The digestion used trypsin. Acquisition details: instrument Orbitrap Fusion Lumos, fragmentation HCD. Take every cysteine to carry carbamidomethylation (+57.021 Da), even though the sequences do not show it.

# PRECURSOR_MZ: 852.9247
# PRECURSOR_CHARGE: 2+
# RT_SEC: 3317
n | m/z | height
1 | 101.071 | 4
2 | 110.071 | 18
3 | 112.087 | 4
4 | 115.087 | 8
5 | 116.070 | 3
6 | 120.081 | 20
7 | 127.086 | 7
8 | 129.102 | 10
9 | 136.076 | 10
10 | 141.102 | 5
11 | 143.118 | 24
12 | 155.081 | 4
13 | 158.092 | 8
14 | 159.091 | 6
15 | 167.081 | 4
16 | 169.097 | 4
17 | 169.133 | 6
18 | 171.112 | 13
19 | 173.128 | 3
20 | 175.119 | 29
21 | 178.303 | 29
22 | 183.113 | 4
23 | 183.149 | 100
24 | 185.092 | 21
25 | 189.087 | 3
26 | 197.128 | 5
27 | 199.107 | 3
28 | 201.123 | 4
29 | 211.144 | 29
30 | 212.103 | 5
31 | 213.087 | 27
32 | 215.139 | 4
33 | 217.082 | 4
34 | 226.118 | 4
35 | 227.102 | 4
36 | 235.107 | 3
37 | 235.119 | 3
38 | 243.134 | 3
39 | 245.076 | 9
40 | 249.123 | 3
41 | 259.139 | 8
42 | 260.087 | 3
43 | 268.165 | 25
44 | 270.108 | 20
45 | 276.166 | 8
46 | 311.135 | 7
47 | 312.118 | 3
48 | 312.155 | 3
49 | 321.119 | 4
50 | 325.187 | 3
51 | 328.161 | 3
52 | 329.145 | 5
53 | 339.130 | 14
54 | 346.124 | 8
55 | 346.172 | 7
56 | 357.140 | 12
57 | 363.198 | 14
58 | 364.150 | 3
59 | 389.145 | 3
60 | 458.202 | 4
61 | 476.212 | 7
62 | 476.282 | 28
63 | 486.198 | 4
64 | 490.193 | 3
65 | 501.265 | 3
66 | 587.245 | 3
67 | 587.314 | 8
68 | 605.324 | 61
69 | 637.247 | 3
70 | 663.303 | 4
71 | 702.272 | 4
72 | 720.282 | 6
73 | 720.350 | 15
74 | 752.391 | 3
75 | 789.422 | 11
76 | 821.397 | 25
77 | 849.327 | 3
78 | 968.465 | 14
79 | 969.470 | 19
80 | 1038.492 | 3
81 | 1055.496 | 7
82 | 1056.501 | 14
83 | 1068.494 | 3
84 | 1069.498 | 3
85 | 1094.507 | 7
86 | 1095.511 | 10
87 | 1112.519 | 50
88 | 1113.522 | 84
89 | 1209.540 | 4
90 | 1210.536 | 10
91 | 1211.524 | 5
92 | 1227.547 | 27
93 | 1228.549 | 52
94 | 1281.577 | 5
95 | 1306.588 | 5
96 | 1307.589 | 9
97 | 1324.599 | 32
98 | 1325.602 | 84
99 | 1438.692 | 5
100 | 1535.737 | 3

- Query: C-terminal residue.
  Arginine, R.

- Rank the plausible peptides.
  GIPLPDGSFTDELSTR
Certainty: very strong, 99%

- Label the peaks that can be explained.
  y_1 175.119; y_2 276.166; y_3 363.198; y_4 476.282; y_5 605.324; y_6 720.350; y_7 821.397; y_8 968.465; y_9 1055.496; y_10 1112.519; y_11 1227.547; y_12 1324.599; b_2 171.112; b_3 268.165; y_1-NH3 158.092; y_2-NH3 259.139; y_3-NH3 346.172; y_5-H2O 587.314; y_10-H2O 1094.507; y_11-H2O 1209.540; y_12-H2O 1306.588; a_2 143.118; int(DGS) 260.087; int(PDG) 270.108; int(TDE) 346.124; int(PDGS) 357.140; int(FTD) 364.150; imm R-NH3 112.087; imm F 120.081; y_10-H2O isotope 1095.511

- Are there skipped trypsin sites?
  No site was missed.

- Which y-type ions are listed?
  y1, y2, y3, y4, y5, y6, y7, y8, y9, y10, y11 and y12.

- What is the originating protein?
  Platelet-derived growth factor (PDGF) family profile domain-containing protein (O3P69_008851, A0AAW0TPL3), residues 72 to 87.